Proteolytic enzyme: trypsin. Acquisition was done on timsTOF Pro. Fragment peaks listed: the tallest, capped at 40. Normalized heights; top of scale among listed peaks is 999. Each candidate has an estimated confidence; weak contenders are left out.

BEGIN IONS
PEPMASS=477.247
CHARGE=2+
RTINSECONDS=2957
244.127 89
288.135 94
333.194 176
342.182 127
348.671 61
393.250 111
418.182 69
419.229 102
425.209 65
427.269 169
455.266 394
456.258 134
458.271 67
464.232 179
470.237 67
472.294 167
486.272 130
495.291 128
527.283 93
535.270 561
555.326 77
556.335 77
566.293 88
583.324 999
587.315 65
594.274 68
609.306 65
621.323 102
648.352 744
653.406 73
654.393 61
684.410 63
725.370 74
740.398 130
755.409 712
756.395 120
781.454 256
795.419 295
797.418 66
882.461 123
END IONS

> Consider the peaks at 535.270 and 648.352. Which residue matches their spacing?
Gap 113.082: leucine or isoleucine (L/I), residue mass 113.084.

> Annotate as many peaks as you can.
648.352 y5
535.270 y4
795.419 y6
464.232 y3
333.194 y2
882.461 y7
419.229 b4
288.135 b3-H2O

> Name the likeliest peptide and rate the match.
ASFLAMWK [confident]

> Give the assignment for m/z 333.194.
The peak at m/z 333.194 belongs to y2, i.e. the last 2 residues (WK), charge 1+.